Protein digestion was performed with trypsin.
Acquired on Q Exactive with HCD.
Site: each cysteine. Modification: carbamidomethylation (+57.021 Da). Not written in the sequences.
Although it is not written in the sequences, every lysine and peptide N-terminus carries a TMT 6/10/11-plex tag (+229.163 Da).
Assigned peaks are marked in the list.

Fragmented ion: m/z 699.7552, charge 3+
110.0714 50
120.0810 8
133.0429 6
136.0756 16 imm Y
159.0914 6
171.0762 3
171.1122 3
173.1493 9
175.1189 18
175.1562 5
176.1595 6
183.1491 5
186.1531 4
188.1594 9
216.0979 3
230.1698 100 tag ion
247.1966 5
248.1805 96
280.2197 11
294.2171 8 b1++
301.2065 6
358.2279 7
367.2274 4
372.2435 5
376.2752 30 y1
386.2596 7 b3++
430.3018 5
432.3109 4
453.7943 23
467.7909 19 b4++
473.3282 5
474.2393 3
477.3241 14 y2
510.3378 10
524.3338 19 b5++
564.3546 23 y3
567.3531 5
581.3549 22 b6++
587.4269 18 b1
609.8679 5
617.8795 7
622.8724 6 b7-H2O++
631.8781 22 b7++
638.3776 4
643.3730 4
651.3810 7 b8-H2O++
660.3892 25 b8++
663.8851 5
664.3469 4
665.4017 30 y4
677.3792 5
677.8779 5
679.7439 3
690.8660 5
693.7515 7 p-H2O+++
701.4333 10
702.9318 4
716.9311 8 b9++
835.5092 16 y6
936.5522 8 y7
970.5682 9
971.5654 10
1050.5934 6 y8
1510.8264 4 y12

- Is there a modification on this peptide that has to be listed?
  No, nothing to report.

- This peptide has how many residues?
  Peptide length = 13 residues.

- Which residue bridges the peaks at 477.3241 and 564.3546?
  It works out to 87.0305, which fits serine (S) (residue mass 87.0320).

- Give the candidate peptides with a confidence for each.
  KPSYLNTGLTSTK 0.99